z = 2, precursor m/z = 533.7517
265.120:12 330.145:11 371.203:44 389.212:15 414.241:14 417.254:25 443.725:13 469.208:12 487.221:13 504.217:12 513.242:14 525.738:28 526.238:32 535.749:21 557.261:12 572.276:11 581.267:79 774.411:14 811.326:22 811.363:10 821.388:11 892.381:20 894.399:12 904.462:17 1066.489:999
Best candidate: RVDDAYGDR, probable, 90%
Mods: none
Calculated mass: 1065.4839 Da
Matched intensity: 81%
Organism: Flavobacterium johnsoniae
Precursor neutral mass: 1065.489 Da
Fragment ions: 1066.489 (prec); 581.267 (y5); 371.203 (b3); 811.326 (y7); 892.381 (b8); 557.261 (b5); 469.208 (b4-NH3); 330.145 (y3-NH3)

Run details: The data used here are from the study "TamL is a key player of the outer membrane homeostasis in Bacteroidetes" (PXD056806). Sample organism: Flavobacterium johnsoniae. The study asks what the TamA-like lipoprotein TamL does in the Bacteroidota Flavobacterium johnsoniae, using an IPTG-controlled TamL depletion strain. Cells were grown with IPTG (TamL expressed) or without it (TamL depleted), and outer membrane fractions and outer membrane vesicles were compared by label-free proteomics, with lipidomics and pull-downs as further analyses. Experimental condition: medium: CYE medium. Cleavage enzyme: trypsin. Instrument | timsTOF Pro.